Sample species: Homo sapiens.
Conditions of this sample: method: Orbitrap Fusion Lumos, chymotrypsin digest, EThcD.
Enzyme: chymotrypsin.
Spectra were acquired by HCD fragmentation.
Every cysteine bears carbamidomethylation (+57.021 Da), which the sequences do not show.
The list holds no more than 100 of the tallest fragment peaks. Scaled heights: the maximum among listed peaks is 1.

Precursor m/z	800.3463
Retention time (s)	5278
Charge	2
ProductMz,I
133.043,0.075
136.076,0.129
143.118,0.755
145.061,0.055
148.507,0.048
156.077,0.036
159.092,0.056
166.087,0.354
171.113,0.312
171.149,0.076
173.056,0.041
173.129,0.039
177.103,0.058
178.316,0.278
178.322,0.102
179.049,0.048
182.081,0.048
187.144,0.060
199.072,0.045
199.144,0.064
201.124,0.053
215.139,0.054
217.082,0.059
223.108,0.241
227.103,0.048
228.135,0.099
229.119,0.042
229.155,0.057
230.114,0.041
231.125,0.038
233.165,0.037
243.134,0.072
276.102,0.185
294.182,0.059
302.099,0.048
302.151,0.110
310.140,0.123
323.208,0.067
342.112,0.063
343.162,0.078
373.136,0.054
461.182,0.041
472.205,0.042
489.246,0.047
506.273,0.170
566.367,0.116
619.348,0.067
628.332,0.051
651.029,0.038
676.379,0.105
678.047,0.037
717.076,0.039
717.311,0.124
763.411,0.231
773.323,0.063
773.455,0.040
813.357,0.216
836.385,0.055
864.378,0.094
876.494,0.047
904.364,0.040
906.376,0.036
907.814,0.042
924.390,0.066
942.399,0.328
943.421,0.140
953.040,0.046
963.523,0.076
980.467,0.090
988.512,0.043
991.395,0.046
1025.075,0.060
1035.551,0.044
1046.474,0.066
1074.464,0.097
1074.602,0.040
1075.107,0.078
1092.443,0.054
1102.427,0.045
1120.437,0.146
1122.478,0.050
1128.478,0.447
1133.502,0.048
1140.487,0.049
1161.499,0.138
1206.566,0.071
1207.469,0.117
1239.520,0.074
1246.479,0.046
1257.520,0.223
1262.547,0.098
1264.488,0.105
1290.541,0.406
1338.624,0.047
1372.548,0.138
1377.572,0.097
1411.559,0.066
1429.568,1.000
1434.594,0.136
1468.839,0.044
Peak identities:
1429.568 y12
143.118 a2
1128.478 y9
1290.541 b11
166.087 y1
942.399 y8
171.113 b2
223.108 y2
1257.520 y10
813.357 y7
943.421 b8
1372.548 y11
1161.499 b10
1434.594 b13
310.140 y3
228.135 b3
1262.547 a11
1377.572 b12
1074.464 b9
343.162 b4
1239.520 y10-H2O
1046.474 a9
1411.559 y12-H2O
924.390 y8-H2O
217.082 internal SE
159.092 imm(W)
145.061 internal SG
302.099 internal GDE
1133.502 a10
199.072 internal SE-H2O
472.205 b5
173.056 internal GD
Match: AVGDEWERMSESGF (0.90)
Monoisotopic mass: 1598.6671 Da
Precursor error: +6.8 ppm
Explained intensity: 56%
Backbone bonds with an ion: 12 of 13
Protein: Fibronectin (FN1, P02751)
Measured neutral mass: 1598.678 Da